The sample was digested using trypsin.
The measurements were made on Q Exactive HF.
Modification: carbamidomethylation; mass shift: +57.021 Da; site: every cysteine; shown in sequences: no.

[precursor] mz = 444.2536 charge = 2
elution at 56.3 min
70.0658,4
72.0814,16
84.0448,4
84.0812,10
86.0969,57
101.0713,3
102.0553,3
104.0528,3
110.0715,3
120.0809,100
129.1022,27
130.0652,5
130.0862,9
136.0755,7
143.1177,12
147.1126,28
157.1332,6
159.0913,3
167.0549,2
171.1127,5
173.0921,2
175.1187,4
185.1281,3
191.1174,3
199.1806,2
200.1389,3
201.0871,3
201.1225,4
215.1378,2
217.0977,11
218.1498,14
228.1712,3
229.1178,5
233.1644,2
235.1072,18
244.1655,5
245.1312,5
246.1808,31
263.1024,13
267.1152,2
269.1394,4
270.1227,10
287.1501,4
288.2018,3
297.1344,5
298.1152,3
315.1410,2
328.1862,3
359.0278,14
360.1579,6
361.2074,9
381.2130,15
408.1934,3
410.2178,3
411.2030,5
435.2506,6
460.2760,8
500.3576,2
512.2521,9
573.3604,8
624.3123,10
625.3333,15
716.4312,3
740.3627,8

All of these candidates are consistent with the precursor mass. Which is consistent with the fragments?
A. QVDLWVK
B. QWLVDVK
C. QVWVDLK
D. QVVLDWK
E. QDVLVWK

(B)
Totals of matched b and y ions: 2 for A, 6 for B, 1 for C, 1 for D and 1 for E.

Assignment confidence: 99%
Ions assigned:
ion	m/z
L/I immonium	86.0969
y2	246.1808
y1	147.1126
y1-H2O	129.1022
V immonium	72.0814
b5-H2O	624.3123
K-NH3 immonium	84.0812
y1-NH3	130.0862
y3	361.2074
y5	573.3604
y4	460.2760
parent-H2O++	435.2506
b2-H2O	297.1344
b3-NH3	411.2030
a2	287.1501
Q-NH3 immonium	84.0448
W immonium	159.0913
b2-NH3	298.1152
LVD internal	328.1862
b3-H2O	410.2178
a1	101.0713
y2-H2O	228.1712
b2	315.1410